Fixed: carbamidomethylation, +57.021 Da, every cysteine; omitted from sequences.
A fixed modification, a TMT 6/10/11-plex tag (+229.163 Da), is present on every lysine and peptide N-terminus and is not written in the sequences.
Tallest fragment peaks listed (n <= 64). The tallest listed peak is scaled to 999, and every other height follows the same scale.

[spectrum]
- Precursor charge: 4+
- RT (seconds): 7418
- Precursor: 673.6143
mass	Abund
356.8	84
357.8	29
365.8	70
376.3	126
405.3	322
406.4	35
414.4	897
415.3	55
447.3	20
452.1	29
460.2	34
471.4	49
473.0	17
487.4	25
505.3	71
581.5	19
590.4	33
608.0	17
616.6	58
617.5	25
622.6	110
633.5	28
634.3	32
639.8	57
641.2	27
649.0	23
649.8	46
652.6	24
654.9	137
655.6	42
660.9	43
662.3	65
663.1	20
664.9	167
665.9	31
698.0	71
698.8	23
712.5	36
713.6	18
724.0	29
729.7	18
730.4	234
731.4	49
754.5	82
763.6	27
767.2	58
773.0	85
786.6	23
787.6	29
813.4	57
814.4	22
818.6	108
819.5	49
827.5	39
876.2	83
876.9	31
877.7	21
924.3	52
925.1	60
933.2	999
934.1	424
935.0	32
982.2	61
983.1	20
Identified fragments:
* 376.3 = y(1)
* 505.3 = y(2)
* 633.5 = y(3)
* 730.4 = y(4)
* 827.5 = y(5)
* 414.4 = y(5)++
* 813.4 = y(12)++
* 754.5 = b(11)++
* 818.6 = b(12)++
* 876.2 = b(13)++
* 933.2 = b(14)++
* 731.4 = y(4) M+1
Call: LSQLEEHLSQLQDNPPQEK [very high]
Monoisotopic mass: 2690.4281 Da
Share of listed intensity explained: 49%
Source protein: Nuclear mitotic apparatus protein 1 (NUMA1, Q14980)
Location: 387-405
Species: Homo sapiens
Neutral mass: 2690.428 Da

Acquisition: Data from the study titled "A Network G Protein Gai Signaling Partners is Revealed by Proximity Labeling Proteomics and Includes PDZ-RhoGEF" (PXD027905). The material is from Homo sapiens. Proteolysis was carried out with trypsin. The spectra come from Orbitrap Fusion, and fragmentation was by CID. Fragment masses are of low resolution, good to about 0.5 m/z.